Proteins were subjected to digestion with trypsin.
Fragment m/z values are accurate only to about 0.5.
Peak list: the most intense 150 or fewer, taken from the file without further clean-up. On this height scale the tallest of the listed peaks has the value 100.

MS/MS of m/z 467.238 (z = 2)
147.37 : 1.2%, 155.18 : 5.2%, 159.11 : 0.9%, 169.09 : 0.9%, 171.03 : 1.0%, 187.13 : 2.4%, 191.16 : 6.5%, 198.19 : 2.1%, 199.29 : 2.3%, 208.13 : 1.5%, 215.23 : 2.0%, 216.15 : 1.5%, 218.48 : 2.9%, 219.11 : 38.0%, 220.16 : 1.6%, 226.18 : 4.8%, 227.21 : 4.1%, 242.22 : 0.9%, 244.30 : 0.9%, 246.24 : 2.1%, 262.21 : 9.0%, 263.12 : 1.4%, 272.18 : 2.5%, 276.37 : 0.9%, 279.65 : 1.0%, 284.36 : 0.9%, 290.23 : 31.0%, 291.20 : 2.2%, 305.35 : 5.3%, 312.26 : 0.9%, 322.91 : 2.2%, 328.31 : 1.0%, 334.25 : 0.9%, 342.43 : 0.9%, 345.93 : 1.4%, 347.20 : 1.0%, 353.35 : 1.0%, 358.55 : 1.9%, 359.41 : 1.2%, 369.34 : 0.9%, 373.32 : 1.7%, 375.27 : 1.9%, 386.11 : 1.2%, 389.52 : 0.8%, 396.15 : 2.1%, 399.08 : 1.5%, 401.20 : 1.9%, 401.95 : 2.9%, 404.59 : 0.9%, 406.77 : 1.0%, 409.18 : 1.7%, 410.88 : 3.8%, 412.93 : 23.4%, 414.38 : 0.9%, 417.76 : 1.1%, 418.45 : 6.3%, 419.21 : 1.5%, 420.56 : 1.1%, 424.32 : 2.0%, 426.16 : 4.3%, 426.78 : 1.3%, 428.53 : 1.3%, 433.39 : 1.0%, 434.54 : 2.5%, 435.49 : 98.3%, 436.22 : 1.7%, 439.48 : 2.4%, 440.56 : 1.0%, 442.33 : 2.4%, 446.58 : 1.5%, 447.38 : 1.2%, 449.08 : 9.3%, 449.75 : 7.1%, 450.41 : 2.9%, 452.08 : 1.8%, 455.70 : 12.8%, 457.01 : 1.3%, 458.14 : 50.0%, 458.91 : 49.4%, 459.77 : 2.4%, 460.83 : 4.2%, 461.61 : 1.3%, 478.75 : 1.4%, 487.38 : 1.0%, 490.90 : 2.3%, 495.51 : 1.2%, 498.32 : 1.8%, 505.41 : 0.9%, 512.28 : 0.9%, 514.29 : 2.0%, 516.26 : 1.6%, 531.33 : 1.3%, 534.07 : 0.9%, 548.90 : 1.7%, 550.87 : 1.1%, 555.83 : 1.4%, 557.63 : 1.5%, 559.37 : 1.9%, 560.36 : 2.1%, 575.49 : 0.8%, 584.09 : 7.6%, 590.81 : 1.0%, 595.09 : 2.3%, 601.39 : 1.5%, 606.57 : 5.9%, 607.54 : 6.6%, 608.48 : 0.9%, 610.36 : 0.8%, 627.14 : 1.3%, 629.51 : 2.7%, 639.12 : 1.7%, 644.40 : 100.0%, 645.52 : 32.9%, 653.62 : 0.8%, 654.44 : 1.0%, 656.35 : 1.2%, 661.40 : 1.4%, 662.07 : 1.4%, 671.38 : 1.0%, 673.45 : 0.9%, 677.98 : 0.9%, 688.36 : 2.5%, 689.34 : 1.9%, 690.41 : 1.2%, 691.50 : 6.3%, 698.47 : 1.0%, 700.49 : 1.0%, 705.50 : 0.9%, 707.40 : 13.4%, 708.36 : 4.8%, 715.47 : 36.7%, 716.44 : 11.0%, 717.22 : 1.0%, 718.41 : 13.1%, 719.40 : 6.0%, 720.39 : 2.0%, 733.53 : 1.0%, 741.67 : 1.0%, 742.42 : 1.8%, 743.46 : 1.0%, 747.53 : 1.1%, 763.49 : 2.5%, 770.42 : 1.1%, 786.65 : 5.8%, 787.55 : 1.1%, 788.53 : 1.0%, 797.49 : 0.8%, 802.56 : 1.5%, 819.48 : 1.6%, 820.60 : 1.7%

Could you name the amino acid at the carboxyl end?
K, that is, lysine.

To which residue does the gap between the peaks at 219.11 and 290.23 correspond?
Here the gap is 71.12, a match for alanine (A) with its residue mass of 71.04.

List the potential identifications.
M(+15.99)AAPEISAK (very likely, 95%)

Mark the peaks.
ion	m/z
a2	191.16
b2	219.11
a3	262.21
b3-18	272.18
b3	290.23
y3	305.35
y4	418.45
precursor-18^2+	458.14
b6	629.51
y6	644.40
y6 isotope	645.52
y7	715.47
y8	786.65
y8 isotope	787.55

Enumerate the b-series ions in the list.
b2, b3 and b6.

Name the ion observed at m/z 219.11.
Peak m/z 219.11 -> b2: the first 2 residues (MA), charge 1+.

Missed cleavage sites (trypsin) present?
Zero.